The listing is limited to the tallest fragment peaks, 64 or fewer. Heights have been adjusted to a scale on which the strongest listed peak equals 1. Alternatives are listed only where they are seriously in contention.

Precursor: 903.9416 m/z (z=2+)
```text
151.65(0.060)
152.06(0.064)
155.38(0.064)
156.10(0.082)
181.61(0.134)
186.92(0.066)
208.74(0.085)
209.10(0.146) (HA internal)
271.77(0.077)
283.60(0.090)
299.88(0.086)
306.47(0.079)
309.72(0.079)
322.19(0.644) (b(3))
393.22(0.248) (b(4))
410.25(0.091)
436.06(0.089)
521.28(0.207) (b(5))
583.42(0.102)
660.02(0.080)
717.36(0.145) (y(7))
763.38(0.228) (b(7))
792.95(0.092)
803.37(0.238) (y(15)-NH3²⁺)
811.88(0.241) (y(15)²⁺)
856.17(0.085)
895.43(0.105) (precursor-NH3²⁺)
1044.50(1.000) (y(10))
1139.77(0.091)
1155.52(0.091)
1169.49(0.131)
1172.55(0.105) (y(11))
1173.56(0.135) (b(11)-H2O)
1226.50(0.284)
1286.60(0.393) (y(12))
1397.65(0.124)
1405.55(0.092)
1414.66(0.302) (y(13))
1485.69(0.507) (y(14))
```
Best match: ALHAQNQPTETANAGQR (confidence 0.90)
Molecular formula: C73H119N27O27
Calculated monoisotopic mass: 1805.8769 Da
Error: -4.5 ppm
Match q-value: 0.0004
Observed mass: 1805.869 Da
Stretches of unproven order: A1-L2, P8-E10, T11-R17

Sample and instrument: The digesting enzyme was trypsin. Tandem mass spectra were obtained on Orbitrap Fusion Lumos by means of HCD fragmentation.